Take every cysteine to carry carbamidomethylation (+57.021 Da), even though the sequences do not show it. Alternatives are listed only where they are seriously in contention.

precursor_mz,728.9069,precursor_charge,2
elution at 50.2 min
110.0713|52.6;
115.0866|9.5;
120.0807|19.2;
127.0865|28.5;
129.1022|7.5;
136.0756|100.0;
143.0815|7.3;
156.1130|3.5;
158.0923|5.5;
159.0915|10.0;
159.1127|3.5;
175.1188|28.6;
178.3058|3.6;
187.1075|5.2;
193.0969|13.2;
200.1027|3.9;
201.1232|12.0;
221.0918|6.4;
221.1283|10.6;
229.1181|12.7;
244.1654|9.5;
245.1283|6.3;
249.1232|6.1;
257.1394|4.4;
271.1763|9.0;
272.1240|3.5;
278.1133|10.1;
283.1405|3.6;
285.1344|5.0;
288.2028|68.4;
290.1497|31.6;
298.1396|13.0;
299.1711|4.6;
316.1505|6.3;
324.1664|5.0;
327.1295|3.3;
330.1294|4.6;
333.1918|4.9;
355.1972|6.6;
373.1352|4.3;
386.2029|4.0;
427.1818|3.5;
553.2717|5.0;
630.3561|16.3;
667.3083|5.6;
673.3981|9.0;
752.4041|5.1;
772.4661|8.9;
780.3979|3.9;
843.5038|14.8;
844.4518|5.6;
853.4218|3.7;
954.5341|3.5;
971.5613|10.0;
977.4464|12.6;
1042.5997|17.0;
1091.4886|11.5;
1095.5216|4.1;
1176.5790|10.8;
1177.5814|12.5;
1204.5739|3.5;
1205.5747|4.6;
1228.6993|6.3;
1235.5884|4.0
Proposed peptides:
- VESVAQAVSNLAIR (confidence 0.99)
Mods: none
Formula: C62H109N19O21
Calculated mass: 1455.8045 Da
Precursor mass error: -3.6 ppm
Backbone bonds with an ion: 9 of 13
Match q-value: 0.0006
Protein match: Proteasome subunit alpha type-5 (O3P69_007034, A0AAW0V592)
Observed mass: 1455.799 Da
Interpreted peaks:
158.0923	y(1)-NH3
175.1188	y(1)
201.1232	a(2)
229.1181	b(2)
271.1763	y(2)-NH3
288.2028	y(2)
298.1396	b(3)-H2O
299.1711	internal VAQ
316.1505	b(3)
386.2029	internal SVAQ
673.3981	y(6)
772.4661	y(7)
843.5038	y(8)
954.5341	y(9)-NH3
971.5613	y(9)
1042.5997	y(10)
1228.6993	y(12)

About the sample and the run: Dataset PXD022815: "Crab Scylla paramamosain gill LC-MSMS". Species sampled: Scylla paramamosain. Digestion protease: trypsin. Data were collected with HCD fragmentation on Orbitrap Fusion Lumos.